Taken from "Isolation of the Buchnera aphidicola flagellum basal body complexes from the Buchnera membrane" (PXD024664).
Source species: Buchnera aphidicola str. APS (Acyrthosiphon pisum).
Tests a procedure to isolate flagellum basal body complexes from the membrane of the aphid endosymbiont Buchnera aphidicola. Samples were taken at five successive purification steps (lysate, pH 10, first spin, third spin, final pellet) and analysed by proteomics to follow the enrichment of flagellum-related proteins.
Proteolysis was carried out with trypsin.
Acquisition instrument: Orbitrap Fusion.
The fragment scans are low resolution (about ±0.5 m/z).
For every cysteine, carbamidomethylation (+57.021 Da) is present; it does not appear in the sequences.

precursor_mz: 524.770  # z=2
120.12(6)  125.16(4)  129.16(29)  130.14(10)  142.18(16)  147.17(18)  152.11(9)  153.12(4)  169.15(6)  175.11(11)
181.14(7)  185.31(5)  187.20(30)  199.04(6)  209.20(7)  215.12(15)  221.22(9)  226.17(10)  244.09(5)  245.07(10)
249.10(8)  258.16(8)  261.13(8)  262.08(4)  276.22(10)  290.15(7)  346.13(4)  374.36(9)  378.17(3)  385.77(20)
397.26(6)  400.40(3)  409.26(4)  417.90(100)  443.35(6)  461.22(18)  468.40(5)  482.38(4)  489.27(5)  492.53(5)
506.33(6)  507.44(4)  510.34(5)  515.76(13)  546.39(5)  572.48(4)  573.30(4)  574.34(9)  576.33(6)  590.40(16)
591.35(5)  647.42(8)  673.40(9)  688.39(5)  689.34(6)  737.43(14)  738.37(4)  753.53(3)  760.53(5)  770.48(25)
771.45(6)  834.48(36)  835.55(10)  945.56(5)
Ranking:
#1 LTPM(+15.99)TDINK (prob. 0.99)
PTMs: oxidation on M4 | Formula: C44H77N11O16S | Explained intensity: 53% | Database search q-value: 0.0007 | Precursor neutral mass: 1047.525 Da | Order not shown by the fragments: none
Annotated peaks:
129.16: y(1)-H2O
147.17: y(1)
187.20: a(2)
215.12: b(2)
261.13: y(2)
374.36: y(3)
417.90: y(7)++
468.40: y(8)++
489.27: y(4)
515.76: prec-H2O++
590.40: y(5)
591.35: y(5) 13C
647.42: a(6)
737.43: y(6)
738.37: y(6) 13C
770.48: b(7)-H2O
771.45: b(7)-H2O 13C
834.48: y(7)
835.55: y(7) 13C